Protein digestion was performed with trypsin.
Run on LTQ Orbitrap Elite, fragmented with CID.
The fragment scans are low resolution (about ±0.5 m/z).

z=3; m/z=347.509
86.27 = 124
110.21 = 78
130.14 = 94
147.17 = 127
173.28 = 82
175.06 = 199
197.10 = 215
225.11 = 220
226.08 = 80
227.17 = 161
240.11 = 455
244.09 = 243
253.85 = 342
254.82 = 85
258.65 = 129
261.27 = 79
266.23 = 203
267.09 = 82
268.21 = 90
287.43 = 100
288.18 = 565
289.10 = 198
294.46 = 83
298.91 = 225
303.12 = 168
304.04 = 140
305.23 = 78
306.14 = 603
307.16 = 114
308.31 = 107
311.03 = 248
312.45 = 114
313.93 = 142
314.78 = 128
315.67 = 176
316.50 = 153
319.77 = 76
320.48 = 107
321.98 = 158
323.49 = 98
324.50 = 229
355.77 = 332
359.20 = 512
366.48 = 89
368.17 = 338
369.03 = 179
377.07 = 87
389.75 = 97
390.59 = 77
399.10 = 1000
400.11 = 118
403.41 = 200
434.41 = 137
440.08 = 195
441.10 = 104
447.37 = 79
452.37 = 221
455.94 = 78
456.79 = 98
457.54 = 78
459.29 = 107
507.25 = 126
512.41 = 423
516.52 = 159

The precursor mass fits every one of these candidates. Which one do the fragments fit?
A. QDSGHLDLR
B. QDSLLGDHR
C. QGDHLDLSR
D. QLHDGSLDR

A, peptide QDSGHLDLR. Matched ions (b and y): 11 for A, 7 for B, 3 for C and 5 for D.

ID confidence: very high, 99%
What each peak is:
imm L/I	86.27
imm H	110.21
y1	175.06
b2	244.09
y4++	258.65
y2	288.18
a3	303.12
b6++	319.77
y6++	355.77
b7-H2O++	368.17
y7++	399.10
y3	403.41
y8++	456.79